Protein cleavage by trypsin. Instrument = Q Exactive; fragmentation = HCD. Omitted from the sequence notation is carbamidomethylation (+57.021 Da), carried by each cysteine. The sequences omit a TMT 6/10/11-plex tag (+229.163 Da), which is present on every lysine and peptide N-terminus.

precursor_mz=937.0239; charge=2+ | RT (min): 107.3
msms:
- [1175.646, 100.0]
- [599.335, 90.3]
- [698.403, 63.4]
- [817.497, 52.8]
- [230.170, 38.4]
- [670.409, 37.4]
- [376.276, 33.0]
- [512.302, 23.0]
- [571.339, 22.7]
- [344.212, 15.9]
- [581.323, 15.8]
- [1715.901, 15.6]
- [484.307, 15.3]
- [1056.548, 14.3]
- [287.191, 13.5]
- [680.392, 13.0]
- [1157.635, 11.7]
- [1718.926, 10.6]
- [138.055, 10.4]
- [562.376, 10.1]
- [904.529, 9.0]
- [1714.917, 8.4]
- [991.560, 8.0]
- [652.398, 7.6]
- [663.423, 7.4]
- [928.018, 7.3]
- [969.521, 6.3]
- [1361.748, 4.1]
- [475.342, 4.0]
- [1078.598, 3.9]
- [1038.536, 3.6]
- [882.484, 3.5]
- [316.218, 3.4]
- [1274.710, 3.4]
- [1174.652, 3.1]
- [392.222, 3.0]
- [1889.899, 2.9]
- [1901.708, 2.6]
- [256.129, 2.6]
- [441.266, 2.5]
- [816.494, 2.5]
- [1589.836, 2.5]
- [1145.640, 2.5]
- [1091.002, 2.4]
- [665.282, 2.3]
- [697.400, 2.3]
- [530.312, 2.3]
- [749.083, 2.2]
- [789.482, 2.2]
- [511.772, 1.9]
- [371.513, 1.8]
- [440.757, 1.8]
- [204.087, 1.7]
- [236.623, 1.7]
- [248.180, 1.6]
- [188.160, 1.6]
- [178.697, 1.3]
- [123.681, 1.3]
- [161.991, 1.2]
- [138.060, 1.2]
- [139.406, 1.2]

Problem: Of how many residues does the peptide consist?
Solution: A total of 16 residues.

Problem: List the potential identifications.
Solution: GGPASVPSSSPGTSVK (prob. 99%)

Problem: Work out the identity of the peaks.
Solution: {"intact tag": 230.170, "int PAS": 256.129, "b1": 287.191, "a2": 316.218, "b2": 344.212, "y1": 376.276, "b3": 441.266, "y2": 475.342, "a4": 484.307, "b4": 512.302, "y3": 562.376, "a5": 571.339, "b5-H2O": 581.323, "b5": 599.335, "y4": 663.423, "a6": 670.409, "b6-H2O": 680.392, "b6": 698.403, "y6": 817.497, "b8": 882.484, "y7": 904.529, "parent-H2O++": 928.018, "b9": 969.521, "y8": 991.560, "b10-H2O": 1038.536, "b10": 1056.548, "y9": 1078.598, "y10-H2O": 1157.635, "y10": 1175.646, "y11": 1274.710, "y12": 1361.748}

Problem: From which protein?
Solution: Cytoplasmic dynein 1 light intermediate chain 2 (DYNC1LI2, O43237), residues 398 to 413.

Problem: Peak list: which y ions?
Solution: y1, y2, y3, y4, y6, y7, y8, y9, y10, y11 and y12.